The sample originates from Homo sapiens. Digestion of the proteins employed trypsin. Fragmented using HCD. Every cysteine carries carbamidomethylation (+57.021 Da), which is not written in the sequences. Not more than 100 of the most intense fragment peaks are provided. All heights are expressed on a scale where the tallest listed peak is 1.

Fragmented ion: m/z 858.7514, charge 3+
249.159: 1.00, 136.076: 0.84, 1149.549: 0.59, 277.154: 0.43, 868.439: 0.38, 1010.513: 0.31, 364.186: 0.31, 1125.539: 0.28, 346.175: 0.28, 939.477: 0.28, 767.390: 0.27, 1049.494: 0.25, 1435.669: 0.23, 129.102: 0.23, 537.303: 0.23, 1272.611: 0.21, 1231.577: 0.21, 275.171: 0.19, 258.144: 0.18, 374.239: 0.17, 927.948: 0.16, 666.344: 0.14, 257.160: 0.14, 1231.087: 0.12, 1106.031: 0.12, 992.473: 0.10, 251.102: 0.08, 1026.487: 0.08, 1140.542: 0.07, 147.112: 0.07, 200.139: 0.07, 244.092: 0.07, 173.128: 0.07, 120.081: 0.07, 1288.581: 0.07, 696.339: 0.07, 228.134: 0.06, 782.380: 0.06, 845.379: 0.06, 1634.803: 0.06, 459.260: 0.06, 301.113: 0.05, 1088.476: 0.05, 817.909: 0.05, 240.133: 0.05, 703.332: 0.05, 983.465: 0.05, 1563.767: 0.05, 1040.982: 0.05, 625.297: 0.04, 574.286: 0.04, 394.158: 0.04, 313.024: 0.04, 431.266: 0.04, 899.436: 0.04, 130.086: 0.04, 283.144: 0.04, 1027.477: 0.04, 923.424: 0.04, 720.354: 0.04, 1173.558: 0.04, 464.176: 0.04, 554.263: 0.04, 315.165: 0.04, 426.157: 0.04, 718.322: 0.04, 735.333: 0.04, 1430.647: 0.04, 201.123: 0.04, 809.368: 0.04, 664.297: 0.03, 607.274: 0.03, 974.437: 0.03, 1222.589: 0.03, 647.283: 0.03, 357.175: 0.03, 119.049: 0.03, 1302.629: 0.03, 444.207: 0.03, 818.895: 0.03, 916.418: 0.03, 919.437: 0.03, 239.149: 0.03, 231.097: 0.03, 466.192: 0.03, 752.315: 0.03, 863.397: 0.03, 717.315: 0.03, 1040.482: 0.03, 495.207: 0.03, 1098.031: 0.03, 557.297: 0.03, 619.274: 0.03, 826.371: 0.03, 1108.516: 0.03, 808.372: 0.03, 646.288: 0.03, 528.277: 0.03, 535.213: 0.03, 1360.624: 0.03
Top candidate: IYSLNEGYAKYFDAATTEYVQK
Certainty: very strong, 99%
PTMs: none
Molecular formula: C119H172N26O38
Theoretical neutral mass: 2573.2326 Da
Error: -0.1 ppm
Matched intensity: 84%
Backbone bonds with an ion: 21 of 21
Order taken from the database: none
Fragment matches: Imm-F at 120.081, y1-18 at 129.102, y1-17 at 130.086, Imm-Y at 136.076, y1 at 147.112, int(SL-28) at 173.128, int(AK) at 200.139, int(SL) at 201.123, int(LN) at 228.134, int(TE) at 231.097, int(NE) at 244.092, a2 at 249.159, int(YS) at 251.102, y2-18 at 257.160, y2-17 at 258.144, y2 at 275.171, b2 at 277.154, int(NEG) at 301.113, int(SLN) at 315.165, b3-18 at 346.175, int(LNE) at 357.175, b3 at 364.186, y3 at 374.239, int(TEY) at 394.158, int(SLNE) at 444.207, b4-18 at 459.260, int(NEGY) at 464.176, int(TTEY) at 495.207, y4 at 537.303, y10-18^2+ at 554.263, b5-17 at 574.286, y5 at 666.344, b6-17 at 703.332, b6 at 720.354, y6 at 767.390, y13^2+ at 782.380, y14^2+ at 817.909, y7 at 868.439, y15^2+ at 899.436, y16-17^2+ at 919.437, y16^2+ at 927.948, y8 at 939.477, y17-18^2+ at 983.465, y17^2+ at 992.473, y9 at 1010.513, y18-18^2+ at 1040.482, y18-17^2+ at 1040.982, y18^2+ at 1049.494, y19^2+ at 1106.031, y10-17 at 1108.516, y10 at 1125.539, y20-18^2+ at 1140.542, y20^2+ at 1149.549, y21^2+ at 1231.087, y11 at 1272.611, b11 at 1302.629, y12 at 1435.669, y13 at 1563.767, y14 at 1634.803